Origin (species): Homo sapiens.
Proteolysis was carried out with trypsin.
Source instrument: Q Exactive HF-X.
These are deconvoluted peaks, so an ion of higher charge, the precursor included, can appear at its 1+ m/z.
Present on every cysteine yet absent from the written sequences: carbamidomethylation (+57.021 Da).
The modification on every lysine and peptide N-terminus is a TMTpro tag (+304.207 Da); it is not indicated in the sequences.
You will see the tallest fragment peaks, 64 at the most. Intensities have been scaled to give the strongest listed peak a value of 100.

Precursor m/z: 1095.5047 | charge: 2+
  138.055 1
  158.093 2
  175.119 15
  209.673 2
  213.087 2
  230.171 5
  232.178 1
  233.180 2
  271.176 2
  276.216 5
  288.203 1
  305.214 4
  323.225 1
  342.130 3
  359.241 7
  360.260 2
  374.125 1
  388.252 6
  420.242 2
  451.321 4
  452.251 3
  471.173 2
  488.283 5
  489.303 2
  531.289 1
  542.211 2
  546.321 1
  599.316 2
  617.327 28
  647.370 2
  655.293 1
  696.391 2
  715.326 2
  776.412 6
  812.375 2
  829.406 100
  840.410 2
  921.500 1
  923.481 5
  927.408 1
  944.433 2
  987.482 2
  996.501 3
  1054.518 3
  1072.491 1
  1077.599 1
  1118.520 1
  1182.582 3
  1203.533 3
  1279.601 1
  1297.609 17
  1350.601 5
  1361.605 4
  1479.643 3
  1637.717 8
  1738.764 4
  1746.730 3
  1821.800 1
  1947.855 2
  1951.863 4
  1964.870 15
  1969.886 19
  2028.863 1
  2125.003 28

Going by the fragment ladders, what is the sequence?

Taking the precursor at m/z 1095.5047 with its charge of 2+, we get a neutral mass of 2188.995 Da.

Series: y; read from: C-terminus; start: water plus a proton (19.018):
y1 175.119: +156.101 = R
y2 288.203: +113.084 = L/I
y3 359.241: +71.038 = A
y4 488.283: +129.042 = E
y5 617.327: +129.044 = E
y7 829.406: +212.079 = a mass that would fit D + P
y8 944.433: +115.027 = D
y9 1072.491: +128.058 = Q
y10 1203.533: +131.042 = M
y11 1350.601: +147.068 = F
y12 1479.643: +129.042 = E
y14 1637.717: +158.074 = a mass that would fit A + S, or G + T
y15 1738.764: +101.047 = T
From the last y ion to the whole peptide (MH+): 451.24 = M(+15.99) with the terminal +304.21

b ions in order from the N-terminus, measured from a proton (1.007):
b1 452.251: +451.244 = M(+15.99) with the terminal +304.21
b 840.410: +388.159 = an unread stretch
b 987.482: +147.072 = F
b 1118.520: +131.038 = M
b 1361.605: +243.085 = a mass that would fit D + Q, or E + N, or G + W

The steps fix M[Oxidation]T[gap 158.074]EFMQD[gap 212.079]EEALR, where a mass stands for residues that they leave open. L = Leu or Ile.

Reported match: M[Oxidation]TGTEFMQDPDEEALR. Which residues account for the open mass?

158.074 Da is GT, whose residues add up to 158.069.
212.079 Da is PD, whose residues add up to 212.080.
Calculated mass 2188.994 Da; observed 2188.995 Da.

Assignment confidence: very strong, 99%
Assignments:
- y1, 175.119
- y2, 288.203
- y3, 359.241
- y4, 488.283
- y5, 617.327
- y7, 829.406
- y8, 944.433
- y9, 1072.491
- y10, 1203.533
- y11, 1350.601
- y12, 1479.643
- y14, 1637.717
- y15, 1738.764
- b1, 452.251
- b5, 840.410
- b6, 987.482
- b7, 1118.520
- b9, 1361.605
- y1-NH3, 158.093
- y2-NH3, 271.176
- y5-H2O, 599.316
- y6-NH3, 715.326
- y7-NH3, 812.375
- y8-NH3, 927.408
- b2-CH4SO, 489.303
- b3-CH4SO, 546.321
- b4-CH4SO, 647.370
- b5-CH4SO, 776.412
- b6-CH4SO, 923.481
- b7-CH4SO, 1054.518
- b8-CH4SO, 1182.582
- b9-CH4SO, 1297.609
- int DP, 213.087
- int PDE, 342.130
- int PDEE, 471.173
- int PDEEA, 542.211
- int PDEEAL, 655.293
- cleaved tag, 305.214